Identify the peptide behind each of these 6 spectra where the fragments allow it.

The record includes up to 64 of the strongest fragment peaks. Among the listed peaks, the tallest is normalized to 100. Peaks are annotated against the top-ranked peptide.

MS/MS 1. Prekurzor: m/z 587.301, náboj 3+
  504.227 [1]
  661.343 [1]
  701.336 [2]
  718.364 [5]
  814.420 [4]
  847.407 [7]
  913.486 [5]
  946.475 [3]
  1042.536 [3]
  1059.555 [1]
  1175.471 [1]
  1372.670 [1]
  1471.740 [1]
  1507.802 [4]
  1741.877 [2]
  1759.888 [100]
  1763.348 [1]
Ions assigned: {"y6": 661.343, "y7": 718.364, "y8": 847.407, "y9": 946.475, "y10": 1059.555, "y13": 1507.802, "b5": 701.336, "b6": 814.420, "b7": 913.486, "b8": 1042.536, "b11": 1372.670, "b12": 1471.740, "p": 1759.888}
Candidates, best first: {"HDPHK(+86.04)LVEGC(+57.02)LVGGR": "likely, 80%", "another sequence or form": "unlikely, 20%"}
Neutral mass: 1758.881 Da

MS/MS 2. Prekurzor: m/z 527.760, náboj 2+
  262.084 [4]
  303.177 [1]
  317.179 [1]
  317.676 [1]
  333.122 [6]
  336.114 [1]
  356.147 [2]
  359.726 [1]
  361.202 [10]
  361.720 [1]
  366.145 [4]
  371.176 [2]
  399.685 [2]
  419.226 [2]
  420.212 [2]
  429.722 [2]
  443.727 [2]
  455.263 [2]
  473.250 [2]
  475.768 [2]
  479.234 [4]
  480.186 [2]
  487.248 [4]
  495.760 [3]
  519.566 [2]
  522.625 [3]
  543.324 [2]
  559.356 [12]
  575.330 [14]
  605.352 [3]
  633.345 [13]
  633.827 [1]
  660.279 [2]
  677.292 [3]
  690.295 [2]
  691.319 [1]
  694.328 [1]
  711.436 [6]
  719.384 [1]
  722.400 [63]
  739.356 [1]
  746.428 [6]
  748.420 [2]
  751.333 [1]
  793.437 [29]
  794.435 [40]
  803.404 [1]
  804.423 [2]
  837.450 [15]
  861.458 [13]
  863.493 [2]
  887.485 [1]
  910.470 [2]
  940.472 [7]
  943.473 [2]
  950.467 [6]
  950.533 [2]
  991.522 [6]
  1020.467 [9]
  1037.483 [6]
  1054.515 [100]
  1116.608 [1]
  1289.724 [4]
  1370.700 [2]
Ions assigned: {"y2": 361.202, "y3": 575.330, "y4": 722.400, "y5": 793.437, "y6": 940.472, "b2": 262.084, "b3": 333.122, "b4": 480.186, "b5": 694.328, "b5-NH3": 677.292, "p-CH4SO^2": 495.760, "p": 1054.515, "internal M(+15.99)AF": 366.145}
Candidates, best first: {"NM(+15.99)AFK(+86.04)WR": "probable, 90%"}
Mods: oxidation on M2 and hydroxyisobutyrylation on K5; Molecular formula: C48H71N13O12S; Neutral mass: 1053.505 Da

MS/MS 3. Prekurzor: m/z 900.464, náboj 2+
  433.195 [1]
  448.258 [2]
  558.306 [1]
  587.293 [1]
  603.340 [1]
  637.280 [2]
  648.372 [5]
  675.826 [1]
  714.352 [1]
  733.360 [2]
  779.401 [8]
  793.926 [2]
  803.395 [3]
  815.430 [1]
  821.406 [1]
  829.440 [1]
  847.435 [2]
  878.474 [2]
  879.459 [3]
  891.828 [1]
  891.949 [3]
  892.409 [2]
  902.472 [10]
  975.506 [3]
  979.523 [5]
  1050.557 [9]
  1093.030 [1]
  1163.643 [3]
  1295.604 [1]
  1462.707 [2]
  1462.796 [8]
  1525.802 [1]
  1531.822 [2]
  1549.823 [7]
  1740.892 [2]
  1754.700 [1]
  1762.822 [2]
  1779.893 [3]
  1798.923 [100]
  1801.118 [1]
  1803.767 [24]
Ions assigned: {"y3": 448.258, "y5": 648.372, "y6": 779.401, "y7": 878.474, "y8": 979.523, "y9": 1050.557, "y10": 1163.643, "y13": 1462.796, "y14": 1549.823, "b6": 637.280, "b8": 821.406, "y14-H2O": 1531.822, "b8-H2O": 803.395, "p-NH3^2": 891.949}
Candidates, best first: {"YSSPTTIATVMSLSK(+58.01)R": "likely, 70%", "another sequence or form": "unlikely, 30%"}
Neutral mass: 1798.913 Da

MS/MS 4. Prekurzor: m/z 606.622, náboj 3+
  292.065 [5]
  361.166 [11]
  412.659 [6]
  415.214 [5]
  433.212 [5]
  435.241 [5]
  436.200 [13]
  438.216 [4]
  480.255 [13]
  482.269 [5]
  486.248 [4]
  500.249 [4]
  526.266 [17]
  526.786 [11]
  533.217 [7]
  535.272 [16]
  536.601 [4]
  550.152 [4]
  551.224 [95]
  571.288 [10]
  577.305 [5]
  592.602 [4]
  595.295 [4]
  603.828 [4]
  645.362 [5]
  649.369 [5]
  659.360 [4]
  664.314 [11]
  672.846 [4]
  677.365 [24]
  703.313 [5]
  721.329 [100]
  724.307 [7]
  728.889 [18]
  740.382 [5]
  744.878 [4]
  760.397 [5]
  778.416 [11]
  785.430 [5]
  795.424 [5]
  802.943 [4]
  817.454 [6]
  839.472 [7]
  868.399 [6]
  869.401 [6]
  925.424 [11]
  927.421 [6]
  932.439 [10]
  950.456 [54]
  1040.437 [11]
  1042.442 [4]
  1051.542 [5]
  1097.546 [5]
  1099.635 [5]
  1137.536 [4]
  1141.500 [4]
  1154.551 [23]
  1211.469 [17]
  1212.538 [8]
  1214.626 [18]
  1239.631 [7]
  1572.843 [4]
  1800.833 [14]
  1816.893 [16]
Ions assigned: {"y3": 436.200, "y4": 551.224, "y5": 664.314, "y6": 721.329, "y6^2": 361.166, "y7": 868.399, "y8": 925.424, "y9": 1040.437, "y10": 1141.500, "b5": 677.365, "b6": 778.416, "b8": 950.456, "b9": 1097.546, "b10": 1154.551, "y4-H2O": 533.217, "y6-H2O": 703.313, "b5-H2O": 659.360, "b6-H2O": 760.397, "b7-H2O^2": 438.216, "b8-H2O": 932.439, "b10-NH3": 1137.536, "a5": 649.369, "internal FGID": 433.212, "y7+i": 869.401}
Candidates, best first: {"HPDLK(+86.04)TDGFGIDTC(+57.02)R": "probable, 90%"}
Mods: hydroxyisobutyrylation on K5 and carbamidomethylation on C14; Molecular formula: C77H120N22O27S; Neutral mass: 1816.844 Da

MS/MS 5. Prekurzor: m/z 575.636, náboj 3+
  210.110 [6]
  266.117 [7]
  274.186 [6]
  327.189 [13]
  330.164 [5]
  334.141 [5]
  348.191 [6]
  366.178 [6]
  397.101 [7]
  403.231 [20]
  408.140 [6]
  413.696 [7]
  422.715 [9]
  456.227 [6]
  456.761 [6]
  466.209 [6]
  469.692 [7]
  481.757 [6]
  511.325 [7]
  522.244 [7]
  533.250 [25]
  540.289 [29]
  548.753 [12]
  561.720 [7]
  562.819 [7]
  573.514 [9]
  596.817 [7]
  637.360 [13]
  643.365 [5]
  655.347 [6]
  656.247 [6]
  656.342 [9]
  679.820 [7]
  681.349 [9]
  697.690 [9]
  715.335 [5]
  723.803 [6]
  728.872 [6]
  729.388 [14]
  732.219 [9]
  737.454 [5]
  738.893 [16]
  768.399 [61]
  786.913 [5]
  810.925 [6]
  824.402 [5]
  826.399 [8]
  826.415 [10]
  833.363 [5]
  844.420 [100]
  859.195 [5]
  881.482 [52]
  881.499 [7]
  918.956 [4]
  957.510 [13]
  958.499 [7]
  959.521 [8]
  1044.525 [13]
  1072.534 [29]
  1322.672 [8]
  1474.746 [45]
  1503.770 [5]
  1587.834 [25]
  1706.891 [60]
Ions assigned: {"y2": 274.186, "y3": 403.231, "y4": 540.289, "y5^2": 327.189, "y6": 768.399, "y7": 881.482, "y10^2": 656.342, "y11": 1474.746, "y12": 1587.834, "b5": 729.388, "b6": 844.420, "b6^2": 422.715, "b7": 957.510, "b8": 1072.534, "b10": 1322.672, "y9-H2O^2": 596.817, "y11-H2O^2": 728.872, "b6-H2O": 826.415, "internal K(+86.04)D": 330.164, "internal DIH": 366.178}
Candidates, best first: {"HLYTK(+86.04)DIDIHEVR": "probable, 90%"}
Mods: hydroxyisobutyrylation on K5; Molecular formula: C77H121N21O24; Neutral mass: 1723.886 Da

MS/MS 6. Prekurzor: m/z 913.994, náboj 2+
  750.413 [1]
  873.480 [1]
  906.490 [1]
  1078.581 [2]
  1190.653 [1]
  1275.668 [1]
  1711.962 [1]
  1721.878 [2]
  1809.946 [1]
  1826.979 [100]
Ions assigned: {"y8": 873.480, "y11": 1190.653, "y15": 1711.962, "b6": 750.413, "p": 1826.979}
Candidates, best first: {"DVAK(+86.04)HLGFQSAVEALR": "unlikely, 35%", "another sequence or form": "likely, 65%"}
Neutral mass: 1825.973 Da

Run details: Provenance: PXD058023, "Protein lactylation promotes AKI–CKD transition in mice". Derived from Mus musculus. Digestion of the proteins employed trypsin. MS/MS acquired on timsTOF Pro. Processing: isotope clusters collapsed and converted to charge 1; other peaks left as measured.